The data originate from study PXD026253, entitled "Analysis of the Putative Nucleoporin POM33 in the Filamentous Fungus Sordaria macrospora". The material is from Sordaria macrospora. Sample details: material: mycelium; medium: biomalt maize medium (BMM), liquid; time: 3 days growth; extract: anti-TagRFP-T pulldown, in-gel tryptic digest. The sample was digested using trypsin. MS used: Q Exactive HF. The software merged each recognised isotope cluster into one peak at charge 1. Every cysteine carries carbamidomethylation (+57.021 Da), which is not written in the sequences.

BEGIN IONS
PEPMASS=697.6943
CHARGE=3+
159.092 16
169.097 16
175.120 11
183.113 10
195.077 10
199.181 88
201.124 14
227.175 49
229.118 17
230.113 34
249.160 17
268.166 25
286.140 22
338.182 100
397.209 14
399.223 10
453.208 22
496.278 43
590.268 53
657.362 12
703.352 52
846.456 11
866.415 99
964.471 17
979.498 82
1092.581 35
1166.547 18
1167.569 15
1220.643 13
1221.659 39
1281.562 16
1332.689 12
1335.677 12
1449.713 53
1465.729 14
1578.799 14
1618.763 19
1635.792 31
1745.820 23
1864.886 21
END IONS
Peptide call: IITQWNDQLLYLHDYR (prob. 0.99)
Mods: none; Molecular formula: C97H143N25O27; Precursor mass error: +1.2 ppm; Bonds covered: 13 of 15
Peaks accounted for:
y2: 338.18
y6: 866.42
a2: 199.18
y7: 979.50
y11: 1449.71
y4: 590.27
y5: 703.35
b2: 227.18
y8: 1092.58
int(TQ): 230.11
y12: 1635.79
y3: 453.21
y14: 1864.89
y12-NH3: 1618.76
imm(W): 159.09
y9: 1220.64
y10: 1335.68
y1: 175.12